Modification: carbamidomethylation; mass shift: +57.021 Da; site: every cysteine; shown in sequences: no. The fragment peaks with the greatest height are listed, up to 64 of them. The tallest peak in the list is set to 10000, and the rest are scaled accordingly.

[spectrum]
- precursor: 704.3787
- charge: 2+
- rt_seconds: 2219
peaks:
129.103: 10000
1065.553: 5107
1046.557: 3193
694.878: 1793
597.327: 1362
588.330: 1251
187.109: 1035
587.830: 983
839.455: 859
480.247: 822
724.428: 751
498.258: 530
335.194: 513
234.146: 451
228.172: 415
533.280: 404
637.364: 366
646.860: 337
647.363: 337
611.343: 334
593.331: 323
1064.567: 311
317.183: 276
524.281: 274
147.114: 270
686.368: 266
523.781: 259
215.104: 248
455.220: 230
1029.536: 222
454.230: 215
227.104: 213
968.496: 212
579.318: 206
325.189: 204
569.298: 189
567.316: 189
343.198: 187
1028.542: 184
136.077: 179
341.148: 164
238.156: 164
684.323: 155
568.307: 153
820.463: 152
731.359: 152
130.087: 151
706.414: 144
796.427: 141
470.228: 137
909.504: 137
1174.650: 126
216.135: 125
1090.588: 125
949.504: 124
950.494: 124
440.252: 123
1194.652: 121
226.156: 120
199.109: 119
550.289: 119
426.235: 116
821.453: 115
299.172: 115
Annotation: 147.11: y1 +K, 234.15: y2 +S, 335.19: y3 +T, 498.26: y4 +Y, 611.34: y5 +L, 724.43: y6 +L, 839.46: y7 +N(deam), 968.50: y8 +E, 1065.55: y9 +P, 533.28: y9^2+, 597.33: y10^2+ +K, 646.86: y11^2+ +V, 215.10: b2 +DV, 343.20: b3 +K, 440.25: b4 +P, 569.30: b5 +E, 684.32: b6 +N(deam), 129.10: y1-H2O, 130.09: y1-NH3, 216.14: y2-H2O, 317.18: y3-H2O, 480.25: y4-H2O, 593.33: y5-H2O, 706.41: y6-H2O, 950.49: y8-H2O, 325.19: b3-H2O, 187.11: a2, 199.11: internal-PE-CO, 226.16: internal-KP, 227.10: internal-PE, 228.17: internal-VK, 470.23: internal-KPEN(deam), 136.08: imm(Y), 647.36: y11^2+ isotope
Sequence: DVKPEN(deam)LLYTSK (0.99)
Elemental formula: C63H102N14O22; Theoretical neutral mass: 1406.7293 Da; Share of listed intensity explained: 69%; Neutral mass: 1406.743 Da; Residues the ladder does not order: none

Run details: Organism(s): Homo sapiens. The protease here was trypsin. Fragmentation by HCD.